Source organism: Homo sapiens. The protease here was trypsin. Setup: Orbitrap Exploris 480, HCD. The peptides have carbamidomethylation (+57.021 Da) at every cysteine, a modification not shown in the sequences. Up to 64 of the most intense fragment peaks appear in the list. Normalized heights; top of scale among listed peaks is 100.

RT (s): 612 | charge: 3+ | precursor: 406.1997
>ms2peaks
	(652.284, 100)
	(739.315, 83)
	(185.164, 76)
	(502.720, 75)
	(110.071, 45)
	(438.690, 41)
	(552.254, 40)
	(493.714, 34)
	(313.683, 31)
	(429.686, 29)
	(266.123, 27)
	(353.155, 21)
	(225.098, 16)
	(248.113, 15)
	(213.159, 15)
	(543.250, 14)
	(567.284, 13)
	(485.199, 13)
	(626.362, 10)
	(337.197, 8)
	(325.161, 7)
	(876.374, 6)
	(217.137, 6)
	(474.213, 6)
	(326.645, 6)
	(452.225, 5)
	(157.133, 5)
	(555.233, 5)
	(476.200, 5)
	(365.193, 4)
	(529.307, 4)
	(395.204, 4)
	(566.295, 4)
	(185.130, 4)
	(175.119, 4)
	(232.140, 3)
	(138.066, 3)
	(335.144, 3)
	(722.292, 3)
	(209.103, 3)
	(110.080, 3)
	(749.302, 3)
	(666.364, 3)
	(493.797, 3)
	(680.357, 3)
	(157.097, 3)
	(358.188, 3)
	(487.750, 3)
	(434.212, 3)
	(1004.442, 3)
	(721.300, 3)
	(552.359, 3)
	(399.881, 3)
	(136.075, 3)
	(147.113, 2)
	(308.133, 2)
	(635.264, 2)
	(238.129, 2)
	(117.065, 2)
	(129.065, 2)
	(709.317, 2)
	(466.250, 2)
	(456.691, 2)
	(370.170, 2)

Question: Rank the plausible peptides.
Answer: LVGAHSPCYGR
Probability correct: 99%

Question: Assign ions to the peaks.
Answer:
| m/z | ion |
|---|---|
| 175.119 | y1+ |
| 232.140 | y2+ |
| 395.204 | y3+ |
| 555.233 | y4+ |
| 652.284 | y5+ |
| 326.645 | y5++ |
| 739.315 | y6+ |
| 876.374 | y7+ |
| 438.690 | y7++ |
| 474.213 | y8++ |
| 1004.442 | y9+ |
| 502.720 | y9++ |
| 552.254 | y10++ |
| 213.159 | b2+ |
| 635.264 | y5-NH3+ |
| 721.300 | y6-H2O+ |
| 722.292 | y6-NH3+ |
| 429.686 | y7-H2O++ |
| 493.714 | y9-H2O++ |
| 543.250 | y10-H2O++ |
| 185.164 | a2+ |
| 129.065 | int. GA |
| 157.097 | int. VG |
| 209.103 | int. AH |
| 225.098 | int. HS |
| 266.123 | int. GAH |
| 353.155 | int. GAHS |
| 365.193 | int. VGAH |
| 110.071 | immonium H |
| 136.075 | immonium Y |

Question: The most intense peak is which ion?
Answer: The peak at m/z 652.284 is y5+: the last 5 residues (PCYGR), charge 1+.

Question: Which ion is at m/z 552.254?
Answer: m/z 552.254 is labelled y10++, which refers to the last 10 residues (VGAHSPCYGR), charge 2+.

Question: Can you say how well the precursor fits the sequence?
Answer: The calculated m/z comes out at 406.2012, for an error of -3.8 ppm.